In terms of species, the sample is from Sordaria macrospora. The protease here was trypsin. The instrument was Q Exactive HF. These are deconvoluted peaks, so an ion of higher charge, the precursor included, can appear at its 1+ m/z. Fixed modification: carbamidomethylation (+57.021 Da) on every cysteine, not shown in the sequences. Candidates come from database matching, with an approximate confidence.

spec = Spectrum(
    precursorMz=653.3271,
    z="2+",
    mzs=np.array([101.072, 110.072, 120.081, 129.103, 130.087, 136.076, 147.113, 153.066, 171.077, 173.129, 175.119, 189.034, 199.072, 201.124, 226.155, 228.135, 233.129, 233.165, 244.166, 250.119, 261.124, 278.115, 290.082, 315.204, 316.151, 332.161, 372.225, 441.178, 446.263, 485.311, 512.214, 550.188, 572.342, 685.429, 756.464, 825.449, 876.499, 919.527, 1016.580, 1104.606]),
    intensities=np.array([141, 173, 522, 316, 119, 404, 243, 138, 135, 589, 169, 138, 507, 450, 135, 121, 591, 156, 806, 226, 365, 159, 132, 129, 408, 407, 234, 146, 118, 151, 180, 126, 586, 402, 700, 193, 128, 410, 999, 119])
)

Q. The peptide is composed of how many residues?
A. Length: 12 residues.

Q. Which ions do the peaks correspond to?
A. 1016.580 is y10+, 244.166 is y2+, 756.464 is y8+, 233.129 is internal PY-CO, 173.129 is internal IS-CO, 572.342 is y6+, 201.124 is internal IS, 919.527 is y9+, 332.161 is internal PYA, 136.076 is immonium Y, 685.429 is y7+, 261.124 is internal PY, 129.103 is y1-H2O+, 147.113 is y1+, 372.225 is y4+, 485.311 is y5+, 189.034 is b1+, 226.155 is y2-H2O+, 290.082 is b2+, 315.204 is y3+, 130.087 is y1-NH3+

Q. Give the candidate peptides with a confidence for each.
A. (+27.99)-CTPYAISLGAPK
Estimated probability: 85%

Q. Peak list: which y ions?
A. y1, y2, y3, y4, y5, y6, y7, y8, y9 and y10.

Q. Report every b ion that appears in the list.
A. b1 and b2.